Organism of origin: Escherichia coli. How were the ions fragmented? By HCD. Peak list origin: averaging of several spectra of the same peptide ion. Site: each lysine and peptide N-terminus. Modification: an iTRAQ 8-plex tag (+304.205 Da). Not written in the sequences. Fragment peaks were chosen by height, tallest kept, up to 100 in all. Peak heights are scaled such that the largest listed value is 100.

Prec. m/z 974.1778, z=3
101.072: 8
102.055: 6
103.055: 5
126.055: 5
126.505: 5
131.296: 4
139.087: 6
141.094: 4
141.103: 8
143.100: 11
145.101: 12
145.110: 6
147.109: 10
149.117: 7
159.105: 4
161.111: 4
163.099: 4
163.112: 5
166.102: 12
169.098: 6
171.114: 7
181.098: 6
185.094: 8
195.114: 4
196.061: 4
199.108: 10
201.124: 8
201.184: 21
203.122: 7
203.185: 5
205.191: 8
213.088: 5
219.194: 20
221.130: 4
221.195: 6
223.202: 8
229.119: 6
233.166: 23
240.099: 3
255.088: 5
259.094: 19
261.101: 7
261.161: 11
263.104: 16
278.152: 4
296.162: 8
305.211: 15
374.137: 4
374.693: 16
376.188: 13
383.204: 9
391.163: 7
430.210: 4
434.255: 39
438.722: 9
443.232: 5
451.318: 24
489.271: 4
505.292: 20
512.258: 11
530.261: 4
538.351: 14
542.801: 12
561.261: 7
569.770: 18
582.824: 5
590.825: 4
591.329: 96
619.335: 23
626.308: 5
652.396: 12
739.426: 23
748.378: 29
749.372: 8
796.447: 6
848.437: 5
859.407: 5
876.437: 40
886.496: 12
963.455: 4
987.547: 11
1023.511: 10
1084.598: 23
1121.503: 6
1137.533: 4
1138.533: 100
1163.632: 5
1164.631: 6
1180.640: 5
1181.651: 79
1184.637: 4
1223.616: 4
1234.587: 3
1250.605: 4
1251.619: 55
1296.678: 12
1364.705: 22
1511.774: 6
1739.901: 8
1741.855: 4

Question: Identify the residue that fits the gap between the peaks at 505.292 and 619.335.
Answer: Peak-to-peak difference 114.043; matches asparagine (N), residue mass 114.043.

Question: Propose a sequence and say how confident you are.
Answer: EANEQFDLIFIDPPTFSNSK
Probability: 99%
Other possibilities: n/a

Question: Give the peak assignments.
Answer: 1138.53 = b7, 591.33 = y8++, 1181.65 = y8, 1251.62 = b8, 876.44 = b5, 434.26 = b1, 748.38 = b4, 451.32 = y1, 739.43 = y4, 233.17 = internal IF-CO, 1084.60 = y7, 619.34 = b3, 1364.71 = b9, 505.29 = b2, 263.10 = internal FD, 305.21 = tag ion, 538.35 = y2, 376.19 = internal FDL, 1296.68 = y9, 886.50 = y5, 652.40 = y3, 542.80 = y7++, 261.16 = internal IF, 987.55 = y6, 1023.51 = b6, 199.11 = internal PT, 185.09 = internal DP-CO, 749.37 = b4 M+1, 101.07 = Imm-Q, 296.16 = internal PPT, 1739.90 = b12, 201.12 = internal DL-CO, 391.16 = internal QFD, 171.11 = internal PT-CO, 1511.77 = b10, 229.12 = internal DL, 1164.63 = y8-NH3, 102.06 = Imm-E, 1121.50 = b7-NH3, 181.10 = internal PT-H2O, 1163.63 = y8-H2O, 213.09 = internal DP, 859.41 = b5-NH3, 443.23 = internal PPTF, 848.44 = a5, 1223.62 = a8, 530.26 = internal PPTFS, 195.11 = internal PP, 278.15 = internal PPT-H2O, 489.27 = internal FDLI, 1234.59 = b8-NH3

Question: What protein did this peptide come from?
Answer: Ribosomal RNA large subunit methyltransferase K/L (rlmL, P75864), residues 604 to 623.